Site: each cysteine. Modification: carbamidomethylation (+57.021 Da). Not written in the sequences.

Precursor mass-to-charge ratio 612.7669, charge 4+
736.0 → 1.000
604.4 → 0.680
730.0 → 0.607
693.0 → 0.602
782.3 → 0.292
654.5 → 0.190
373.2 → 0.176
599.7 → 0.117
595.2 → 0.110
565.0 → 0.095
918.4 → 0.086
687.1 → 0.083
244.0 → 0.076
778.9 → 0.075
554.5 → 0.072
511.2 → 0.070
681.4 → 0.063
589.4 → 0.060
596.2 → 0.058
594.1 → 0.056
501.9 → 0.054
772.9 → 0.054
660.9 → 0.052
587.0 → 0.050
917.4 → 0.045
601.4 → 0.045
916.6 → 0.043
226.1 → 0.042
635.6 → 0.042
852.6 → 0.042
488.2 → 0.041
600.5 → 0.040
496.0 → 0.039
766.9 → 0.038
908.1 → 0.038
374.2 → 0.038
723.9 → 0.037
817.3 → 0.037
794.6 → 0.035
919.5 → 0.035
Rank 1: NEEDGGADEHEHPLTSELDPEK
Certainty: near certain
Modifications: none
Monoisotopic mass: 2447.0361 Da
Precursor mass error: +1.0 ppm
Peak annotations: y3 373.2, y5 601.4, y7 817.3, y8 918.4, y10^2 565.0, y20^3 736.0, b2 244.0, b9 917.4, b12^2 660.9, b2-18 226.1, y18^3 or b18^3 654.5, y19^3 or b19^3 693.0, y3 13C 374.2, y8 13C 919.5

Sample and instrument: Experimental condition: run type: standard; material: synthetic tryptic peptide pool. These are CID spectra acquired on Orbitrap Fusion ETD. Low-resolution MS/MS; allow 0.5 m/z on fragment masses. No biological sample was used; the peptides were synthesised.